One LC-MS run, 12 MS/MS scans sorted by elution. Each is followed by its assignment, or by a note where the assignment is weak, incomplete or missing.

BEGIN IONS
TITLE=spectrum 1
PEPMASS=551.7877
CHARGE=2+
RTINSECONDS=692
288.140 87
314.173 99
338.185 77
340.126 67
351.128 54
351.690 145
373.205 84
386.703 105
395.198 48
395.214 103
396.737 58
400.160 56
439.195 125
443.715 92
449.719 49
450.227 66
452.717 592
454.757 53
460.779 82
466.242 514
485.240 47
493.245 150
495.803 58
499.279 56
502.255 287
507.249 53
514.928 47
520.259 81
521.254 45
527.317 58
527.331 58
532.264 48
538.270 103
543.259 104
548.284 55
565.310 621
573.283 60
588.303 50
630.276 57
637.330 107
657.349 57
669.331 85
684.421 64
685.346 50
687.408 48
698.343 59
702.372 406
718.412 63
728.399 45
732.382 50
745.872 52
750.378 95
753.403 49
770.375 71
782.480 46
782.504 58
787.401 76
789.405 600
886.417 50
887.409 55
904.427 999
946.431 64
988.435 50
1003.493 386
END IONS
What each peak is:
904.427: y7
565.310: y4
789.405: y6
452.717: y7^2
466.242: y3
702.372: y5
1003.493: y8
502.255: y8^2
493.245: y8-H2O^2
351.690: y5^2
439.195: internal-VDSH
637.330: b6
538.270: b5
314.173: b3
443.715: y7-H2O^2
520.259: b5-H2O
338.185: y2
340.126: internal-DSH
548.284: y4-NH3
887.409: y7-NH3
685.346: y5-NH3
886.417: y7-H2O
395.198: y6^2
Candidates, best first:
1) VVDSHVQYR, probability 99%
Matched intensity: 69% | Cleavages seen: 7 of 8 | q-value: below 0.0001 | Species: Homo sapiens | Stretches of unproven order: Y8-R9

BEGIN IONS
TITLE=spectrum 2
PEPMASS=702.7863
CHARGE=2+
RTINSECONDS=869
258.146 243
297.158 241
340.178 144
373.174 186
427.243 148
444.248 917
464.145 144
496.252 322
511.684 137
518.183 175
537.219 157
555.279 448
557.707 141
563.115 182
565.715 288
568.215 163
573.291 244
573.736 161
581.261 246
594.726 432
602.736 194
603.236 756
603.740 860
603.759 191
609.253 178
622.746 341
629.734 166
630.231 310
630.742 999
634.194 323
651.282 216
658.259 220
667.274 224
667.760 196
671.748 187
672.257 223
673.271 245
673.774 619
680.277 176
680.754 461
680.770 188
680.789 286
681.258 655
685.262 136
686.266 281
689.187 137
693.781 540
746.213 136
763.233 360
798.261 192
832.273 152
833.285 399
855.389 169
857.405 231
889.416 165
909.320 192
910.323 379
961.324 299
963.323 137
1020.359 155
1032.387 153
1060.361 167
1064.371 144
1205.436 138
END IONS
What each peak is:
444.248: y4
603.740: y11^2 iso1
603.236: y11^2
693.781: p-H2O^2
555.279: y5-H2O
594.726: y11-NH3^2
496.252: b5
961.324: b9
573.291: y5
258.146: y2-H2O
297.158: b3
667.274: y12^2
658.259: y12-H2O^2
909.320: y8
1020.359: y9-NH3
832.273: b8
Candidates, best first:
1) AQPAQPADEPAEK with an iron(III) ion in place of three protons (+52.911 Da) (unlocalised), probability 90%
Species: Homo sapiens

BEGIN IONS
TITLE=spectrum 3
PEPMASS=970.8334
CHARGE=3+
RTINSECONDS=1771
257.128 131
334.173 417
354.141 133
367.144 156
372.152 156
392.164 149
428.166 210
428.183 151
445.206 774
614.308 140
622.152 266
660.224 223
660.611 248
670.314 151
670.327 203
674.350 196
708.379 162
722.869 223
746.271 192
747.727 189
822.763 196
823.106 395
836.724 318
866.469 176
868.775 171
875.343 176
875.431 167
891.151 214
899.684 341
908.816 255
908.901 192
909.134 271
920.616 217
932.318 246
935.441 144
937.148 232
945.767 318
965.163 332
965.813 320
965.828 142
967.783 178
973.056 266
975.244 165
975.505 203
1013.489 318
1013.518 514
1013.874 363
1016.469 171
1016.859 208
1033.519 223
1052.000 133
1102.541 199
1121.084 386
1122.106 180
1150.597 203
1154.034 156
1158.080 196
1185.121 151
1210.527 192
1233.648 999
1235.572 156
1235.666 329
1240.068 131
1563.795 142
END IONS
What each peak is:
1233.648: y25^2
445.206: b4
1013.518: y10-NH3
1121.084: y22^2
965.163: p-NH3^3
937.148: y28^3
722.869: b14^2
1150.597: b23^2
674.350: b13^2
875.431: b17-NH3^2
708.379: y7
428.183: b4-NH3
670.314: b7
1185.121: y24^2
935.441: b10
1563.795: y16
Candidates, best first:
1) TSQQPAGPPAQQRPPPQGGPPQPGPGPQR, probability 90%
Matched intensity: 32% | Cleavages seen: 9 of 28 | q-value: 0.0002 | Species: Homo sapiens | Stretches of unproven order: S2-Q4, A6-G7, P8-A10, Q11-R13, P15-Q22, G24-R29

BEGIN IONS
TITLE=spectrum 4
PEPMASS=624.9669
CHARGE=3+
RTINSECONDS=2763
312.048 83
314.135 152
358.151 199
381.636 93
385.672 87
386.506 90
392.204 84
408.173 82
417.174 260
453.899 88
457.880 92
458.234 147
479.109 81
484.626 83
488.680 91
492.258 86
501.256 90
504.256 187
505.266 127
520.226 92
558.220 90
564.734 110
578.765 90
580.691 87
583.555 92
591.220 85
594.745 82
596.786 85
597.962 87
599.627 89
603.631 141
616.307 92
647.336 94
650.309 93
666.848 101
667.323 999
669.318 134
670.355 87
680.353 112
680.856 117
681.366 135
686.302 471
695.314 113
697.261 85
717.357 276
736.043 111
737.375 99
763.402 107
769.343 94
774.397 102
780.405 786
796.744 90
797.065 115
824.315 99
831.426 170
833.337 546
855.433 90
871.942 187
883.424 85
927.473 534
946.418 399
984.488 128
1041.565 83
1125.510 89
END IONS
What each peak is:
667.323: y5
780.405: y6
833.337: b7
927.473: y7
686.302: b6
946.418: b8
417.174: b7^2
358.151: internal-YGH
504.256: y4
603.631: p-CH4SO^3
769.343: b7-CH4SO
650.309: y10-NH3^2
408.173: b7-H2O^2
Candidates, best first:
1) KPSDEEM[Oxidation]LFIYGHYK, probability 90%
Matched intensity: 47% | Cleavages seen: 6 of 14 | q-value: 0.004 | Species: Homo sapiens | Stretches of unproven order: K1-E6, G12-K15

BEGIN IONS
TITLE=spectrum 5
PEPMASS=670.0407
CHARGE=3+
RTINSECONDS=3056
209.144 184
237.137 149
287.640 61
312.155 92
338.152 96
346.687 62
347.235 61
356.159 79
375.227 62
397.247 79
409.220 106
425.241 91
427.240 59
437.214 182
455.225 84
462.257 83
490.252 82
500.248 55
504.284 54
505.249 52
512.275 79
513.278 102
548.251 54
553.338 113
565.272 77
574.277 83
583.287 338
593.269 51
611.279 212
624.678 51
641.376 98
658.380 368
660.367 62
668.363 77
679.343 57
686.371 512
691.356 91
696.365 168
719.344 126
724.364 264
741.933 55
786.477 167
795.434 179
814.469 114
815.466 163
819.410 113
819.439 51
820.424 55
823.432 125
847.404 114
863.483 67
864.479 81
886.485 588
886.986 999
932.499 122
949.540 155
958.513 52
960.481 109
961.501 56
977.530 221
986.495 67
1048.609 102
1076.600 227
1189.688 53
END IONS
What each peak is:
886.986: y17^2 iso1
886.485: y17^2
686.371: y6
1076.600: y9
977.530: y8
209.144: a2
237.137: b2
932.499: b10
814.469: y7
819.410: b9
312.155: internal-PVD
691.356: b8
425.241: internal-PVDL
455.225: internal-PGGGSV
574.277: b7-H2O
490.252: y4
356.159: internal-PGGGS
668.363: y6-H2O
375.227: y3
287.640: b7-H2O^2
504.284: internal-QIVY
1189.688: y10
505.249: b6
Candidates, best first:
1) HVPGGGSVQIVYKPVDLS[Formyl]K, probability 85%
2) other, probability 15%
Matched intensity: 48% | Cleavages seen: 10 of 18 | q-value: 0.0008 | Species: Homo sapiens | Stretches of unproven order: H1-V2, P3-G6, S7-V8, P14-V15, L17-K19

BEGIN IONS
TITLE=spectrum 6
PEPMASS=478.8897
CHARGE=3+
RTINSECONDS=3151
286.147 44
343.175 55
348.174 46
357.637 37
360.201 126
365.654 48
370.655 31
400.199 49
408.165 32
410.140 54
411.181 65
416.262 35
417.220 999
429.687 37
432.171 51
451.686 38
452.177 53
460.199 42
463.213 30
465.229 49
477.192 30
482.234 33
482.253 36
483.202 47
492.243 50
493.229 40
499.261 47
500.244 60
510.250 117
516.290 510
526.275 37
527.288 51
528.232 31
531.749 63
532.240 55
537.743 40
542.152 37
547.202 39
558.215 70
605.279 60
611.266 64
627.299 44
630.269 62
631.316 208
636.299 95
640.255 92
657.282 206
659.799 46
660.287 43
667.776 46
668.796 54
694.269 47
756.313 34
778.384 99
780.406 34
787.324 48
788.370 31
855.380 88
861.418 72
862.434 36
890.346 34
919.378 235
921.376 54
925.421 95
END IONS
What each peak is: none
Candidates, best first: no confident match

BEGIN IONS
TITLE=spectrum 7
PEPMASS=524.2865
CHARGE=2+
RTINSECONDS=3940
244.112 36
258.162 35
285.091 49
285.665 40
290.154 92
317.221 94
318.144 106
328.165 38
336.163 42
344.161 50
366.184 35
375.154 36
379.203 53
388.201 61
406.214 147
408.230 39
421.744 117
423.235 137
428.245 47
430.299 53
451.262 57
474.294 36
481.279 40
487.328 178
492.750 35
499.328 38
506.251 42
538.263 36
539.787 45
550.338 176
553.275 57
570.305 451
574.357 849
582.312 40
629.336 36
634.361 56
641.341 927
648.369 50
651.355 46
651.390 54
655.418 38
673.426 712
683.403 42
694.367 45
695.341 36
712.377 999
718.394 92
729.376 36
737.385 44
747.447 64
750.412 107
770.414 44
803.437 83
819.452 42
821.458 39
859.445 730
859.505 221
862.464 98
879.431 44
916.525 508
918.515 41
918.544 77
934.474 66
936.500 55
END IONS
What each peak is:
574.357: y6
673.426: y7
916.525: y9
859.505: y8
487.328: y5
421.744: y8-NH3^2
317.221: y3
430.299: y4
655.418: y7-H2O
375.154: b3
Candidates, best first:
1) MGWVSGLGLK, probability 99%
Matched intensity: 32% | Cleavages seen: 7 of 9 | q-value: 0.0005 | Species: Homo sapiens | Stretches of unproven order: G8-K10

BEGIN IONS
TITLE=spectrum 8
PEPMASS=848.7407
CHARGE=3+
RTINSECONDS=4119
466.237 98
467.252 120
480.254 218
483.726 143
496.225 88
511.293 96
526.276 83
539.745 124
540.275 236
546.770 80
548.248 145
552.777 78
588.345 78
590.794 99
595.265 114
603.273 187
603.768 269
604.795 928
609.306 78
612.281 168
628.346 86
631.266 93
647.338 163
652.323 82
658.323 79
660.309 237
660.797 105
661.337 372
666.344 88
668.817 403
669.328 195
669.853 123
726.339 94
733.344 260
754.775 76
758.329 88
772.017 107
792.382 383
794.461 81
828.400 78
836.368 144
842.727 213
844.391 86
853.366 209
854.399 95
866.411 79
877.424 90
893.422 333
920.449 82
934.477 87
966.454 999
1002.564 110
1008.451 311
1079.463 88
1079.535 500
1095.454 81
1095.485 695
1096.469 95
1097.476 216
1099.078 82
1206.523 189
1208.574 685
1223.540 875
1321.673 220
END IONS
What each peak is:
966.454: b8
604.795: b10^2
1223.540: y10
1095.485: y9
1208.574: b10
1079.535: b9
668.817: y11^2
792.382: y6
661.337: b11^2
893.422: y7
1008.451: y8
603.768: y10-NH3^2
733.344: y12^2
660.309: y11-NH3^2
540.275: b9^2
1321.673: b11
480.254: b4
842.727: p-H2O^3
853.366: b7
1206.523: y10-NH3
603.273: y10-H2O^2
612.281: y10^2
548.248: y9^2
483.726: b8^2
466.237: y3
496.225: y8-NH3^2
652.323: y4
609.306: b5
Candidates, best first:
1) TIHQEDELIEIQSDTGT[Dehydrated]WYQR, probability 85%
2) other, probability 15%
Matched intensity: 72% | Cleavages seen: 13 of 20 | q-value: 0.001 | Species: Homo sapiens | Stretches of unproven order: T1-Q4, D6-E7, G16-T17, Y19-R21

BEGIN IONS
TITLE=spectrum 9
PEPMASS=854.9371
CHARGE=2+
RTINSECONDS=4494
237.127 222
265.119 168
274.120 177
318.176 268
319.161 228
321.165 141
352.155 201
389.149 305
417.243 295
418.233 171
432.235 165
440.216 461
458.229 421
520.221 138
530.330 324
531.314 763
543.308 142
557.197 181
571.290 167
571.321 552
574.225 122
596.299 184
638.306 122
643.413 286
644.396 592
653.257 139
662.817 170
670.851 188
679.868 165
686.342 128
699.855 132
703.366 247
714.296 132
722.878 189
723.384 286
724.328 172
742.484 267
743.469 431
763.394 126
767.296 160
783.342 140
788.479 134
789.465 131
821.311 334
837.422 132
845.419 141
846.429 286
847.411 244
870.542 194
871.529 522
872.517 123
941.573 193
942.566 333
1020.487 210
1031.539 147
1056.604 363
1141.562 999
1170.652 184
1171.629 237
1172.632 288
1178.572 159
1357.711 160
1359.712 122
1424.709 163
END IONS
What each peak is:
531.314: y5
644.396: y6
871.529: y8
743.469: y7
1056.604: y10
821.311: b7-NH3
942.566: y9
389.149: internal-SWD
1172.632: y11 iso1
846.429: p-NH3^2
723.384: y13^2 iso1
1171.629: y11
319.161: y3
237.127: a2
352.155: b3
722.878: y13^2
670.851: y12-NH3^2
418.233: y4
265.119: b2
767.296: b6
1357.711: y12
653.257: b5
520.221: b4-H2O
Candidates, best first:
1) TYSWDNAQVILVGN[Deamidated]K, probability 45%
2) TYSWDNAQVLLVGN[Deamidated]K, probability 45%
These differ only by I and L, which have the same mass.

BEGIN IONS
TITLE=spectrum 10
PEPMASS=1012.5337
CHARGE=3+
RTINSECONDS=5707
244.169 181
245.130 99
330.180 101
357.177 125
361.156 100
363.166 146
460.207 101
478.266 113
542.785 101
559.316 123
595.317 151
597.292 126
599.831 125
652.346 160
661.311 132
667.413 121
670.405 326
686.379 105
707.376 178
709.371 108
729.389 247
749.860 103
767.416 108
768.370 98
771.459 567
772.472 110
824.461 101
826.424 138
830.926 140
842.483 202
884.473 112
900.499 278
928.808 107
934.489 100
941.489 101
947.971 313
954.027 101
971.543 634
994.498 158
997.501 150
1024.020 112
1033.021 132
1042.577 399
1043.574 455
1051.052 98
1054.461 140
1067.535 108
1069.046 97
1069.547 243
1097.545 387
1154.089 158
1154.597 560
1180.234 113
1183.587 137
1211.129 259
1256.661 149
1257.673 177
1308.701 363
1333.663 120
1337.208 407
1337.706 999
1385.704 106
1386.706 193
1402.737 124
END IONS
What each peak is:
1337.706: y27^2 iso1
971.543: y9
771.459: y7
1043.574: y10 iso1
1337.208: y27^2
1042.577: y10
1097.545: y22^2
1308.701: y26^2
947.971: b19^2
900.499: y8
729.389: b7
1069.547: y21^2 iso1
842.483: b8
1257.673: y12 iso1
1154.089: y23^2
997.501: b20^2
1256.661: y12
363.166: b3
1033.021: b21^2
597.292: b12-NH3^2
357.177: internal-NIE
667.413: y6-NH3
1024.020: b21-H2O^2
1385.704: y13
824.461: b8-H2O
934.489: y28^3
1069.046: y21^2
Candidates, best first:
1) SFQGPVLIGSSHGGVNIEDVAAESPE[Methyl]AIIK, probability 20%
2) SFQGPVLIGSSHGGVNIEDVAAE[Methyl]SPEAIIK, probability 5%
3) other, probability 75%
The site of the modification is ambiguous.

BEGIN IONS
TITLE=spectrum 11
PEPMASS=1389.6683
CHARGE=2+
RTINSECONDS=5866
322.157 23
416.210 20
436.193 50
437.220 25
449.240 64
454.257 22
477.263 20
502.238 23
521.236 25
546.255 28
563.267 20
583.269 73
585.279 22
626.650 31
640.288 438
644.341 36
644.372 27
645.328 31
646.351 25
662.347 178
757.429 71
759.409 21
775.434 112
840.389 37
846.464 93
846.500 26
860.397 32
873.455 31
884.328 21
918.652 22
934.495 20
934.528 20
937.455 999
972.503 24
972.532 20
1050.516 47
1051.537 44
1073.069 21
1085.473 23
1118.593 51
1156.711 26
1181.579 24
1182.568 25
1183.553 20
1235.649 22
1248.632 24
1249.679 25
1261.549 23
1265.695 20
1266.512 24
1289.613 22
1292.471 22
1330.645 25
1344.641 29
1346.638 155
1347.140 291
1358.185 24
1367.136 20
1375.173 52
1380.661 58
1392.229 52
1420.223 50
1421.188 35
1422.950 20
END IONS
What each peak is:
937.455: y8
640.288: y5
662.347: b6
775.434: b7
846.464: b8
583.269: y4
757.429: b7-H2O
449.240: b4
1380.661: p-NH3^2
1118.593: b11
436.193: y3
840.389: y7
644.341: b6-H2O
873.455: y8-CH4SO
645.328: b6-NH3
546.255: b5-NH3
1248.632: b12-NH3
972.503: b10-H2O
1181.579: y10
322.157: y2
Candidates, best first:
1) TTFVNVIASGQFSEDMIPTVGFNM[Oxidation]R isolated at M+1, probability 85%
2) other, probability 15%
Matched intensity: 61% | Cleavages seen: 12 of 24 | Species: Homo sapiens | Stretches of unproven order: T1-V4, N5-V6, S9-Q11, F12-D15, M16-I17, T19-V20, M24-R25

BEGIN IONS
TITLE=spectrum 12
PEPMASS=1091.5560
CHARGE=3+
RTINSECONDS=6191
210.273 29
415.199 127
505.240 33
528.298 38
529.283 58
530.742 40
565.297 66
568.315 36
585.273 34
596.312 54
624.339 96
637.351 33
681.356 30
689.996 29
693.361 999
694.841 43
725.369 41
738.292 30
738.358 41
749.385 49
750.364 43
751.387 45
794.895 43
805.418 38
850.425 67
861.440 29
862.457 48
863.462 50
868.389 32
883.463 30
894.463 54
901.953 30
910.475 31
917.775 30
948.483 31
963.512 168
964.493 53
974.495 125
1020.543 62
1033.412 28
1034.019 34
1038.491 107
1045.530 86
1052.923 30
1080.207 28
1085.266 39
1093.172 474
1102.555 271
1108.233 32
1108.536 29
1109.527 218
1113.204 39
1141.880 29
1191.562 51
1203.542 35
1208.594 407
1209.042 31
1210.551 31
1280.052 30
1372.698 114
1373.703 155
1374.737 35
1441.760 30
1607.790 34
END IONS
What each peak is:
693.361: y6
1208.594: b11
1102.555: y11
1109.527: b10
415.199: internal-PPYG
1038.491: b9
1045.530: y10
565.297: internal-PAGPEI
596.312: y5
1191.562: b11-NH3
505.240: b4
868.389: b7
948.483: y9
Candidates, best first:
1) NLNYDTFGLAVPSTLPAGPEIGPSPAPPYGLF, probability 90%
Matched intensity: 47% | Cleavages seen: 10 of 31 | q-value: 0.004 | Species: Homo sapiens | Stretches of unproven order: N1-Y4, D5-F7, G8-L9, P12-I21, S24-A26, P28-F32

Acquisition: The sample under study is from Homo sapiens. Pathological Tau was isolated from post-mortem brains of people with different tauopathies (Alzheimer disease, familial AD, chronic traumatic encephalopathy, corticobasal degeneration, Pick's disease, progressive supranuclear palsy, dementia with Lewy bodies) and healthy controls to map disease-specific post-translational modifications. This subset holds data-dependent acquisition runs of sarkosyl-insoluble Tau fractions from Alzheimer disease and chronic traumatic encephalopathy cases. Experimental condition: material: cerebral cortex; clinical group: chronic traumatic encephalopathy; extract: sarkosyl-insoluble fraction. Peptides were produced with trypsin as the protease. The spectra were recorded on timsTOF Pro.